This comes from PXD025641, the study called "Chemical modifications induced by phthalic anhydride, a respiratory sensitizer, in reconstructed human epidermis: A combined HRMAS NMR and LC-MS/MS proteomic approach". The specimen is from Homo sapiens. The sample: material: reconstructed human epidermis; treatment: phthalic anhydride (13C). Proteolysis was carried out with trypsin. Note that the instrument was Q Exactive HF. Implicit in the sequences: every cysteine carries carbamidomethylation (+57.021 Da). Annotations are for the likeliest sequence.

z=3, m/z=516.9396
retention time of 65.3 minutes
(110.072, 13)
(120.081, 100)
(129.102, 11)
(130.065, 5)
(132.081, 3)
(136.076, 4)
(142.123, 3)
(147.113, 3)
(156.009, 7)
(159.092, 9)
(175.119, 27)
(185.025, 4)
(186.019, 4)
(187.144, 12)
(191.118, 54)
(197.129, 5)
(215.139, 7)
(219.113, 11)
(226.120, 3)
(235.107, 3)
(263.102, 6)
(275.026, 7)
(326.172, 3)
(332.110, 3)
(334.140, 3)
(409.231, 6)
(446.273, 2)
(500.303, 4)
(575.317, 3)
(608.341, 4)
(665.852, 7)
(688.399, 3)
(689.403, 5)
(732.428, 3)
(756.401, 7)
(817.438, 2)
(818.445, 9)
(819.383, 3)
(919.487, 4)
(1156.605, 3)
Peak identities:
y(1)	175.12
y(3)	409.23
y(8)²⁺	500.30
y(10)²⁺	608.34
y(11)²⁺	665.85
b(2)	219.11
b(3)	334.14
y(6)-NH3	732.43
a(2)	191.12
internal FD-CO	235.11
internal FD	263.10
internal DTD	332.11
imm(H)	110.07
imm(F)	120.08
Best candidate: AFDTDIHALRPHR
P(correct): 0.90
Modified residues: none; Formula: C68H105N23O19; Explained intensity: 65%; Bonds covered: 5 of 12; Protein: Histidine ammonia-lyase (HAL, P42357)